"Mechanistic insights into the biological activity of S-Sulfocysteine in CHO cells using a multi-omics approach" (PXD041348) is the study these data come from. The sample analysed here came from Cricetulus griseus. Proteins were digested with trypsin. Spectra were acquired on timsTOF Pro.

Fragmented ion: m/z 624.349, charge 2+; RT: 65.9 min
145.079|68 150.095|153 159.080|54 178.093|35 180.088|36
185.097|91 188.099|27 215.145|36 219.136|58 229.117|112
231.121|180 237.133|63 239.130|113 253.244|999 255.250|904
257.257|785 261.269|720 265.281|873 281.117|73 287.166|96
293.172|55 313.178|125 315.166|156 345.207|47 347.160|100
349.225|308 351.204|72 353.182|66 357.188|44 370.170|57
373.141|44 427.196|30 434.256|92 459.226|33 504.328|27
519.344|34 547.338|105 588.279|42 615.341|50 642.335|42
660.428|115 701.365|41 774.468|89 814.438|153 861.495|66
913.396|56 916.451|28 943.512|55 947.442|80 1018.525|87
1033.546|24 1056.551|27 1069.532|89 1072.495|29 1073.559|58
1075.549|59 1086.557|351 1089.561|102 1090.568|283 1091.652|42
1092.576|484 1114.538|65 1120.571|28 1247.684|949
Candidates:
#1 [TMTpro]-EILNSPDR | likely, 75%
#2 anything else | long shot, 25%
Precursor neutral mass: 1246.683 Da
Peak identities:
m/z 588.279: y5
m/z 701.365: y6
m/z 814.438: y7
m/z 434.256: b1
m/z 547.338: b2
m/z 660.428: b3
m/z 774.468: b4
m/z 861.495: b5
m/z 1073.559: b7
m/z 370.170: y3-NH3
m/z 1056.551: b7-NH3
m/z 519.344: a2
m/z 615.341: p-H2O²⁺
m/z 1247.684: p